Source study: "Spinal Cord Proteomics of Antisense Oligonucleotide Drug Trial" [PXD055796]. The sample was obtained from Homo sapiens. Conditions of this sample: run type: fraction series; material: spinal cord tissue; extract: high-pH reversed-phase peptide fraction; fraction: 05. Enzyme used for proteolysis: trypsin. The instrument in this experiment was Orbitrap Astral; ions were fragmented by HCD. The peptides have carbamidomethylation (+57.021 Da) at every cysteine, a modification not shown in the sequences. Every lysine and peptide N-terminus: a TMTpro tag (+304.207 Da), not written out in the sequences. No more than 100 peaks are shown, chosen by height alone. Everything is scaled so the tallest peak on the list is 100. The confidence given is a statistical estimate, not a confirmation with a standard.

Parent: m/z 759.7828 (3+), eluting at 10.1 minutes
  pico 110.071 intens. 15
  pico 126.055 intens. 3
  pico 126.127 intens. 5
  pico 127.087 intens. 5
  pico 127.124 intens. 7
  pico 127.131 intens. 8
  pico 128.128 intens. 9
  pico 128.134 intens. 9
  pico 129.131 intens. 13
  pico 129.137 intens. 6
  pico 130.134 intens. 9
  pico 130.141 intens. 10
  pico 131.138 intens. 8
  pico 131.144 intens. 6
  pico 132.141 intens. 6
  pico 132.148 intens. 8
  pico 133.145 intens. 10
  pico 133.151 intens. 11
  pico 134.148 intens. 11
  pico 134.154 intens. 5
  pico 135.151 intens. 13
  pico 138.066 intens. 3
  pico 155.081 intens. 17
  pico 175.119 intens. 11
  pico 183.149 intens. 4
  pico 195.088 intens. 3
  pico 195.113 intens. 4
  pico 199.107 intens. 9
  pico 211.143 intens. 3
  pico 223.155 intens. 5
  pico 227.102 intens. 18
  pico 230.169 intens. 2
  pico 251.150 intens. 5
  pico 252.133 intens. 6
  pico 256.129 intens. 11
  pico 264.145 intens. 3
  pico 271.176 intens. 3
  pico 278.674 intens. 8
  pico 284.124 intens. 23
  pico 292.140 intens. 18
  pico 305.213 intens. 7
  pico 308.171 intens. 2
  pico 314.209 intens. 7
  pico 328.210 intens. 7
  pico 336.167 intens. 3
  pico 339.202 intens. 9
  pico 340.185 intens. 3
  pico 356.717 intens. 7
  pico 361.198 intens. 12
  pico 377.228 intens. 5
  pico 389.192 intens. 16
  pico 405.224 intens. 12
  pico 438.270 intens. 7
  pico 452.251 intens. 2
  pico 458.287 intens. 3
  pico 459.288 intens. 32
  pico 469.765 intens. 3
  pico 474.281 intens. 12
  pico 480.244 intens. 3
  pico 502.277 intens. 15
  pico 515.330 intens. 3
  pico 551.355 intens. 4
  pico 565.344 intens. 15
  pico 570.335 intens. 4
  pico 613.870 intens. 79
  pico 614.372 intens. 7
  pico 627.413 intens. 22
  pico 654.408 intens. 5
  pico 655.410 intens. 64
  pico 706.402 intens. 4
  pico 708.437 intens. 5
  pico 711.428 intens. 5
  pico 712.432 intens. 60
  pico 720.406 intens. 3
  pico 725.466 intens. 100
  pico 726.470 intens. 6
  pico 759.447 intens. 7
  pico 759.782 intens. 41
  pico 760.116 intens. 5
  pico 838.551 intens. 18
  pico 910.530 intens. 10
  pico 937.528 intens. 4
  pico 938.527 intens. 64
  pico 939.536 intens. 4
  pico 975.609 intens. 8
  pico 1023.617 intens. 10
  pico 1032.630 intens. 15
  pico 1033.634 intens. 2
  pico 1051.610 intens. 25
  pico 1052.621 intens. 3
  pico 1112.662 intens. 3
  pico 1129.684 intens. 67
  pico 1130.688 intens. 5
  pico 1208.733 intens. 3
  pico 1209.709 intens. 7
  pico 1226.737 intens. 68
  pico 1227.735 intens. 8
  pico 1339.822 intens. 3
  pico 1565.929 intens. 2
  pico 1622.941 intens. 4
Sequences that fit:
#1 PGPVGPELPPGHIPIQVIR: 99%
Mods: only the fixed ones
Calculated mass: 2276.3330 Da
Explained intensity: 91%
Backbone bonds with an ion: 12 of 18
Protein's organism: Homo sapiens
Precursor neutral mass: 2276.327 Da
Order not shown by the fragments: P1-G2, P3-V4, P6-E7, P14-I15, Q16-I18
Annotated peaks: y1+ 175.119; y4+ 515.330; y6+ 725.466; y7+ 838.551; y8+ 975.609; y9+ 1032.630; y10+ 1129.684; y10++ 565.344; y11+ 1226.737; y11++ 613.870; y12+ 1339.822; y14+ 1565.929; y15+ 1622.941; b2+ 459.288; b4+ 655.410; b5+ 712.432; b7+ 938.527; b8+ 1051.610; b12++ 720.406; y2-NH3+ 271.176; y6-NH3+ 708.437; y10-NH3+ 1112.662; y11-NH3+ 1209.709; b16-NH3++ 937.528; a4+ 627.413; a7+ 910.530; a8+ 1023.617; precursor+++ 759.782; GP-CO internal 127.087; GP internal 155.081; LP-CO internal 183.149; GH internal 195.088; PP internal 195.113; PE-CO internal 199.107; LP internal 211.143; HI-CO internal 223.155; PE internal 227.102; HI internal 251.150; PPG internal 252.133; GPE internal 284.124; PGH internal 292.140; GHI internal 308.171; PIQ internal 339.202; PEL internal 340.185; PPGH internal 389.192; PGHI internal 405.224; PIQV internal 438.270; PVGPE internal 480.244; PPGHI internal 502.277; PIQVI internal 551.355; imm H 110.071; cleaved tag 305.213; reporter 126.127; reporter 127.124; reporter 127.131; reporter 128.128; reporter 128.134; reporter 129.131; reporter 129.137; reporter 130.134; reporter 130.141; reporter 131.138; reporter 131.144; reporter 132.141; reporter 132.148; reporter 133.145; reporter 133.151; reporter 134.148; reporter 134.154; reporter 135.151; y11++ isotope 614.372; y6+ isotope 726.470; precursor+++ isotope 760.116; b7+ isotope 939.536; y9+ isotope 1033.634; b8+ isotope 1052.621; y10+ isotope 1130.688; y11+ isotope 1227.735